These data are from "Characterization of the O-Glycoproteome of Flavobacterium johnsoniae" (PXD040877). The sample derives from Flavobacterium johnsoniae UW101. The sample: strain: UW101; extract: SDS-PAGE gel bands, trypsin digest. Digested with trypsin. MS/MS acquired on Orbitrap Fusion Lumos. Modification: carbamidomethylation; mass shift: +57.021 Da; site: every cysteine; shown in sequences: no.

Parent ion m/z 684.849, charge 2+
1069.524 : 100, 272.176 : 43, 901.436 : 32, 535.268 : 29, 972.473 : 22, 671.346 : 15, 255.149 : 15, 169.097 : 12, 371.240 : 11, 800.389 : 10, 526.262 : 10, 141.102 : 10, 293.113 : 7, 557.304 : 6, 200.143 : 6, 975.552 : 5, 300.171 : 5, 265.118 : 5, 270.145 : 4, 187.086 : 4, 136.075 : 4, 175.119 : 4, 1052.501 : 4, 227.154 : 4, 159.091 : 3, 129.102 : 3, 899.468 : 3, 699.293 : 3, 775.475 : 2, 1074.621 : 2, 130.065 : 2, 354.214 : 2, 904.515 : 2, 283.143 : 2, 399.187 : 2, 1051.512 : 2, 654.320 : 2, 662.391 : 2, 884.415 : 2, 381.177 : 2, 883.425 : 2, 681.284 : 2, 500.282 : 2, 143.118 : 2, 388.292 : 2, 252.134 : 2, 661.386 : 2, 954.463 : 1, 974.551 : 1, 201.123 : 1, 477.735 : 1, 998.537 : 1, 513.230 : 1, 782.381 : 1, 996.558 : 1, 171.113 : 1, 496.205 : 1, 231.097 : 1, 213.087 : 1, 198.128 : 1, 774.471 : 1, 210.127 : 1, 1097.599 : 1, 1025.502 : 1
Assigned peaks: 175.119 y1 +R; 371.240 y3 +PV; 500.282 y4 +E; 557.304 y5 +G; 671.346 y6 +N; 800.389 y7 +E; 901.436 y8 +T; 972.473 y9 +A; 1069.524 y10 +P; 535.268 y10 2+; 300.171 b2 +WI; 354.214 y3-NH3; 654.320 y6-NH3; 782.381 y7-H2O; 883.425 y8-H2O; 884.415 y8-NH3; 954.463 y9-H2O; 477.735 y9-H2O 2+; 1051.512 y10-H2O; 1052.501 y10-NH3; 526.262 y10-H2O 2+; 272.176 a2; 141.102 int(PA-CO); 169.097 int(PA); 213.087 int(TE-H2O); 231.097 int(TE); 252.134 int(PAT-H2O); 270.145 int(PAT); 399.187 int(PATE); 513.230 int(PATEN); 159.091 imm(W)
First choice: WIPATENGEPVR - 99%
PTMs: none | Monoisotopic mass: 1367.6834 Da | Explained intensity: 79% | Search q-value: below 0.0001 | Organism: Flavobacterium johnsoniae | Observed mass: 1367.683 Da | Residues the ladder does not order: W1-I2, P10-V11